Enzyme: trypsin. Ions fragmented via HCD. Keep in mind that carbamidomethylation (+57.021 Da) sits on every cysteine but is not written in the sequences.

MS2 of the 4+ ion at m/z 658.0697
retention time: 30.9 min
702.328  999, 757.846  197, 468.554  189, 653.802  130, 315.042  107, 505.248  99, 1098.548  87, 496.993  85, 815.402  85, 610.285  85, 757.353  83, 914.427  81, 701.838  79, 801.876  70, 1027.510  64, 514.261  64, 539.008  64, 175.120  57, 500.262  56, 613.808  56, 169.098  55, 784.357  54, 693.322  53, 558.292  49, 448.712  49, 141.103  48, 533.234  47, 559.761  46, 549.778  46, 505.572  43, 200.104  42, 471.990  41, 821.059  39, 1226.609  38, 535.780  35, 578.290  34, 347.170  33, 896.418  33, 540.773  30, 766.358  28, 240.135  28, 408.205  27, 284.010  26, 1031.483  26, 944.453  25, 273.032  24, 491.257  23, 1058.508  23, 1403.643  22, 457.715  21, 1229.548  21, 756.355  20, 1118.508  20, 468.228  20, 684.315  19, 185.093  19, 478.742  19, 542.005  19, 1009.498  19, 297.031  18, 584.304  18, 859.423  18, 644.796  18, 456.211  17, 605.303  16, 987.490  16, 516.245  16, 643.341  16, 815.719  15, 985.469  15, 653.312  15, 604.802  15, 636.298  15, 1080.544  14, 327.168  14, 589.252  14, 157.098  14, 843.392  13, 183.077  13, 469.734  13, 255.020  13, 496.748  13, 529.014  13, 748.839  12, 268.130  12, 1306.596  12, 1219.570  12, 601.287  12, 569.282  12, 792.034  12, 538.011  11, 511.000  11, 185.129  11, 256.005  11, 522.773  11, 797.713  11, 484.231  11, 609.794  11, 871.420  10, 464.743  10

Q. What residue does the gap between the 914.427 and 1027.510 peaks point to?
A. Subtraction gives 113.083, which matches the residue mass of leucine or isoleucine (L/I) (113.084).

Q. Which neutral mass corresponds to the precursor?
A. 2628.250 Da, obtained as 4 × (m/z − 1.00728).

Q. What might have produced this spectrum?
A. APASEKGDGTLAQPSTSSQ(+0.98)GPKGEGDR
Estimated confidence: firm

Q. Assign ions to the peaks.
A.
175.120: y1
347.170: y3
533.234: y5
815.402: y8
408.205: y8 2+
944.453: y9
1031.483: y10
516.245: y10 2+
1118.508: y11
559.761: y11 2+
1219.570: y12
610.285: y12 2+
1306.596: y13
653.802: y13 2+
1403.643: y14
702.328: y14 2+
468.554: y14 3+
766.358: y15 2+
801.876: y16 2+
821.059: y25 3+
169.098: b2
240.135: b3
327.168: b4
456.211: b5
584.304: b6
756.355: b8
914.427: b10
457.715: b10 2+
1027.510: b11
514.261: b11 2+
1098.548: b12
549.778: b12 2+
1226.609: b13
613.808: b13 2+
644.796: y13-H2O 2+
693.322: y14-H2O 2+
757.353: y15-H2O 2+
757.846: y15-NH3 2+
896.418: b10-H2O
448.712: b10-H2O 2+
1009.498: b11-H2O
1080.544: b12-H2O
540.773: b12-H2O 2+
604.802: b13-H2O 2+
141.103: a2
157.098: int(PS-CO)
185.093: int(PS)
185.129: int(LA)
200.104: int(AQ)
589.252: int(PSTSSQ(+0.98))
605.303: b13-H2O 2+ isotope

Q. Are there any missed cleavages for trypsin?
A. missed=2; after K6 and K22.